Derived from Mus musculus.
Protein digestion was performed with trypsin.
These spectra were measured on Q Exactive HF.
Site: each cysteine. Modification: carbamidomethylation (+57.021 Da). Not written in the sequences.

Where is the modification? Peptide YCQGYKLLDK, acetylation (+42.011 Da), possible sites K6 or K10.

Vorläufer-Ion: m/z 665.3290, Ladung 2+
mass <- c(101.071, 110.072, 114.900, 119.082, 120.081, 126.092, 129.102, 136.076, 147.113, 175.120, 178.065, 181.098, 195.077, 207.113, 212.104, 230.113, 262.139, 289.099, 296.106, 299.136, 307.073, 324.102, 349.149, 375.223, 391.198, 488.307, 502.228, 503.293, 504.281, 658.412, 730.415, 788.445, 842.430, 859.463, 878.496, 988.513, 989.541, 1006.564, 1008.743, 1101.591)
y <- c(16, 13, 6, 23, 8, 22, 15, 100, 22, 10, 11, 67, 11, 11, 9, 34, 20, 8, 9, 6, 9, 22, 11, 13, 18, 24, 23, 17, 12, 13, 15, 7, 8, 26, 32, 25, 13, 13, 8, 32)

The location is K6: YCQGYK[+42.0106]LLDK. It is K6, and not K10, that fits y1 at 147.113, y2 at 262.139 and y4 at 488.307.

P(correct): 99%
Peak labels: y1 (147.113); y2 (262.139); y3 (375.223); y4 (488.307); y5 (658.412); y7 (878.496); y8 (1006.564); b2 (324.102); y1-H2O (129.102); a2 (296.106); internal QGY (349.149); internal GYK[+42.0106] (391.198); internal GYK[+42.0106]L (504.281); Imm-Q (101.071); Imm-K(ac)-NH3 (126.092); Imm-Y (136.076)